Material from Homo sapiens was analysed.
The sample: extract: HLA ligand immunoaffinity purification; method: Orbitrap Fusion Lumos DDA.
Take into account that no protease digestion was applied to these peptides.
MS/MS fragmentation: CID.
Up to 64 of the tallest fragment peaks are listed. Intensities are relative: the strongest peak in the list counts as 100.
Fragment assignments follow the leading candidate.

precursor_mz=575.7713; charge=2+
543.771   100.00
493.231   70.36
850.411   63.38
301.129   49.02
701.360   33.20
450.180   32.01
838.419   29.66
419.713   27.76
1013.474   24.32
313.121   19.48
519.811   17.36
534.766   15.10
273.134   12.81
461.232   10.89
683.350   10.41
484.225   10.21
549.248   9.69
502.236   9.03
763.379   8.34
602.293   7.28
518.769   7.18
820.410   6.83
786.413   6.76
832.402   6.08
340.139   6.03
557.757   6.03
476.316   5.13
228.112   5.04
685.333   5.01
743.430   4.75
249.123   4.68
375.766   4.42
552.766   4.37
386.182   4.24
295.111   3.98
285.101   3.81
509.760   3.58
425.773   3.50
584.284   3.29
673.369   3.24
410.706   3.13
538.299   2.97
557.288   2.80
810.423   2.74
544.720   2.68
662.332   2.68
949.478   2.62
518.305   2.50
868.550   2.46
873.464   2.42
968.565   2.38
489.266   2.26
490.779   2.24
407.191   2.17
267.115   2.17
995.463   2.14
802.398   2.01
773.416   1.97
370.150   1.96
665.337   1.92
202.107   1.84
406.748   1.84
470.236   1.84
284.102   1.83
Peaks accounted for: y2-CH4SO (249.12), a2 (273.13), HM(ox) internal (285.10), y2-H2O (295.11), b2 (301.13), y2 (313.12), b3-H2O (370.15), y3-CH4SO (386.18), b7-H2O++ (410.71), b7++ (419.71), y3 (450.18), b8-H2O++ (484.23), b8++ (493.23), p-CH4SO++ (543.77), y4 (549.25), b5-H2O (584.28), b5 (602.29), y5 (662.33), a6 (673.37), b6-H2O (683.35), b6 (701.36), y6 (763.38), y7-CH4SO (786.41), a7 (810.42), b7-H2O (820.41), y7-H2O (832.40), b7 (838.42), y7 (850.41), y8-CH4SO (949.48), y8-H2O (995.46), y8 (1013.47)
Putative IDs:
1. HYSTLVHM(ox)F, probability 0.99
Calculated monoisotopic mass: 1149.5277 Da | Mass error: +0.3 ppm | Share of listed intensity explained: 79% | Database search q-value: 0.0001 | Protein match: Dynein axonemal heavy chain 11 (DNAH11, Q96DT5) | Location: 591-599 | Protein's organism: Homo sapiens | Precursor neutral mass: 1149.528 Da | Stretches of unproven order: none